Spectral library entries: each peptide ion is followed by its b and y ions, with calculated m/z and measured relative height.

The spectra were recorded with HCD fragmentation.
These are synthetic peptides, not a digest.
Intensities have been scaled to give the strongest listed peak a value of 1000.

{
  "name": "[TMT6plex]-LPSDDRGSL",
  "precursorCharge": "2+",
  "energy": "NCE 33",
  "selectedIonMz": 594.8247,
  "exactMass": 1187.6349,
  "mass_to_charge": [132.102, 219.134, 276.155, 343.254, 423.701, 432.257, 440.307, 457.251, 485.761, 527.339, 529.277, 547.283, 642.366, 662.310, 749.342, 757.393, 846.395],
  "relInt": [50, 70, 20, 1000, 40, 280, 10, 220, 40, 30, 90, 880, 720, 10, 20, 180, 820],
  "label": ["y1", "y2", "y3", "b1", "y8^2+", "y4", "b2", "b6^2+", "b7^2+", "b3", "b8^2+", "y5", "b4", "y6", "y7", "b5", "y8"]
}

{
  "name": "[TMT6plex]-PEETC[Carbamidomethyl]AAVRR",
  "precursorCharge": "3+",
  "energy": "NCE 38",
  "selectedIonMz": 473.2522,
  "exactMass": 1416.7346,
  "mass_to_charge": [175.119, 251.166, 286.685, 417.224, 430.288, 456.266, 481.745, 501.326, 572.363, 585.308, 622.319, 686.356, 732.393, 846.386, 917.424],
  "relInt": [1000, 70, 80, 400, 80, 410, 240, 90, 80, 650, 440, 300, 80, 100, 100],
  "label": ["y1", "y4^2+", "y5^2+", "y7^2+", "y3", "b2", "y8^2+", "y4", "y5", "b3", "b9^2+", "b4", "y6", "b5", "b6"]
}

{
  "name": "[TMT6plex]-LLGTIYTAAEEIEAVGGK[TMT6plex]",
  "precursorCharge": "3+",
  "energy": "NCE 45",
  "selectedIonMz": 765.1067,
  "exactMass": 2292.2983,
  "mass_to_charge": [343.254, 376.276, 433.297, 456.338, 490.319, 513.360, 589.387, 614.407, 660.424, 727.492, 789.467, 890.555, 902.551, 991.603, 1062.640, 1133.677, 1262.719, 1391.762],
  "relInt": [230, 200, 300, 160, 860, 150, 270, 780, 160, 1000, 100, 300, 20, 170, 90, 60, 40, 30],
  "label": ["b1", "y1", "y2", "b2", "y3", "b3", "y4", "b4", "y5", "b5", "y6", "b6", "y7", "b7", "b8", "b9", "b10", "b11"]
}